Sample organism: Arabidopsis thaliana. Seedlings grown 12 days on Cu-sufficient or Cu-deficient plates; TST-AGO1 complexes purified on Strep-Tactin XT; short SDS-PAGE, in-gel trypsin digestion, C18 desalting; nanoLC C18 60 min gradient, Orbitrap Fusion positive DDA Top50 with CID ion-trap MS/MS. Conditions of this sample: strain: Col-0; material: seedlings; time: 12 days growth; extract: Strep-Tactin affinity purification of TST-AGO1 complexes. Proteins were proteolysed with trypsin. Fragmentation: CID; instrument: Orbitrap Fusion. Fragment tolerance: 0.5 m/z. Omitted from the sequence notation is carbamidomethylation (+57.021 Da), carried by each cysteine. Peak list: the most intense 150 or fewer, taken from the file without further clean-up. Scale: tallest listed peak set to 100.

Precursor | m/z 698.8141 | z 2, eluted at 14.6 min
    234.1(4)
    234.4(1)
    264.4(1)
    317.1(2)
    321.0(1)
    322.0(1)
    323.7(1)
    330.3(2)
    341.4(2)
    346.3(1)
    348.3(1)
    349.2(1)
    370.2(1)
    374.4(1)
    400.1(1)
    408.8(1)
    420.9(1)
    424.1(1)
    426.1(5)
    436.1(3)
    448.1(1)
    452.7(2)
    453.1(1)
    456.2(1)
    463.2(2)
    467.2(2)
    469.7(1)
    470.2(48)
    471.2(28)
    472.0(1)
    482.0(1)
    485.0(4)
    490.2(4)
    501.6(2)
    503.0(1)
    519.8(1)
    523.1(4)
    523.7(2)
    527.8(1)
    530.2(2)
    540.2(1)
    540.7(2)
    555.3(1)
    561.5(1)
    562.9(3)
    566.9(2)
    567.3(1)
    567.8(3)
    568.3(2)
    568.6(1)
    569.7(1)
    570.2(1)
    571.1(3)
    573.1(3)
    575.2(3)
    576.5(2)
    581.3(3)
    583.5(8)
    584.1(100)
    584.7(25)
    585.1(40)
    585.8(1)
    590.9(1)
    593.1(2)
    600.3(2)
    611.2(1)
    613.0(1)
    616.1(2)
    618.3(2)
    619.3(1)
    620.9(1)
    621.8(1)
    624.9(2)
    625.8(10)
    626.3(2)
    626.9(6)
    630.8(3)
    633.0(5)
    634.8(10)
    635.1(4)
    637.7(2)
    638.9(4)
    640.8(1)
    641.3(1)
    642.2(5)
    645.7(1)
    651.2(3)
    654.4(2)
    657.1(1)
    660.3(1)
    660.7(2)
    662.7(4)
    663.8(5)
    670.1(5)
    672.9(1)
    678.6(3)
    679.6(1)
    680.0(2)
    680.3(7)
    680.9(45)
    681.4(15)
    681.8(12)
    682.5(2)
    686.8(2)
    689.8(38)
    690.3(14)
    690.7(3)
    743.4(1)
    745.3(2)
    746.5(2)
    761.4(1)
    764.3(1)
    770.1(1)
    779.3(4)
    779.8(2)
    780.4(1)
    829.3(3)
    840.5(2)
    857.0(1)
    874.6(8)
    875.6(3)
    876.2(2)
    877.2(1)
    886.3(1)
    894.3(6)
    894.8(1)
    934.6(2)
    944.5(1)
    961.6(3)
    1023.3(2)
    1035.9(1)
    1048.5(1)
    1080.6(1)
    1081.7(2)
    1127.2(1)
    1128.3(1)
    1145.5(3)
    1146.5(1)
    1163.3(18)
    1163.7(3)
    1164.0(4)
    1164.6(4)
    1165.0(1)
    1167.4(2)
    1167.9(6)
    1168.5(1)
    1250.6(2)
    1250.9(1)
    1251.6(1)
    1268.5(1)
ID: GATSGEDKQSSDSK
Confidence: almost certain, 99%
Molecular formula: C53H89N17O27 | Precursor error: +1.6 ppm | Intensity explained: 31% | Stretches of unproven order: G1-A2, S4-G5, E6-D7, S11-D12, S13-K14
Assigned peaks: 234.1: y2, 436.1: y4, 523.1: y5, 584.1: y11++, 618.3: b7, 625.8: b13++ or y12-H2O++, 634.8: y12++, 651.2: y6, 689.8: prec-H2O++, 779.3: y7, 874.6: b9, 875.6: b9 M+1, 961.6: b10, 1023.3: y9, 1145.5: b12-H2O, 1163.3: b12